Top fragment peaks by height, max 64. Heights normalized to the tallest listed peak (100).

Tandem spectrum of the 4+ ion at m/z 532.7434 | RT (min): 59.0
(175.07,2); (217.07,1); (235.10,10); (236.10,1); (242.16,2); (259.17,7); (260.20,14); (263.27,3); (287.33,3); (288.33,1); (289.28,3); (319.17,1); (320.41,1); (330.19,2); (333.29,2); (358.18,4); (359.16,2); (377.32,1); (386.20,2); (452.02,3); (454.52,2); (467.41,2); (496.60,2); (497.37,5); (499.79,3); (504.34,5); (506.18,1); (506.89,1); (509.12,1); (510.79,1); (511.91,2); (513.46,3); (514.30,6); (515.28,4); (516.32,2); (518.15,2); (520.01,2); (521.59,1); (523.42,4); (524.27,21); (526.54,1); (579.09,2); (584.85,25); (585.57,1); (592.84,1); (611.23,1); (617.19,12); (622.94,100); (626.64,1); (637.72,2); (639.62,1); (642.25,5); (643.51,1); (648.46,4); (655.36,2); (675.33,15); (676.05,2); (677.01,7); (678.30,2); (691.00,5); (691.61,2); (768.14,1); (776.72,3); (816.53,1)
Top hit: DFNFDHPAFAHDHPFASR
Confidence in the match: 99%
Other contenders: n/a
Monoisotopic mass: 2126.9347 Da; Precursor error: +4.6 ppm; Explained intensity: 51%; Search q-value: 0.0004; From protein: Uncharacterized protein (BAE27_10560, A0A1E7YLE7); Protein positions: 27-44; Species: Acidithiobacillus caldus
Interpreted peaks:
235.10 a2
263.27 b2
289.28 y5(2+)
524.27 b4
584.85 y15(3+)
622.94 y16(3+)
677.01 y12(2+)

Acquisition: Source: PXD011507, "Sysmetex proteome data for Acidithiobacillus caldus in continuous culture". Sampled organism(s): Acidithiobacillus caldus. Experimental condition: strain: DSM 8584; genome: GCF_000175575.2; setting: axenic continuous culture, 38 °C; medium: Mackintosh basal salt medium with 5 mM potassium tetrathionate, pH 2.0. The digest was prepared with trypsin. Precursors were fragmented using CID; instrument: LTQ Orbitrap Elite. Fragment m/z values are accurate only to about 0.5.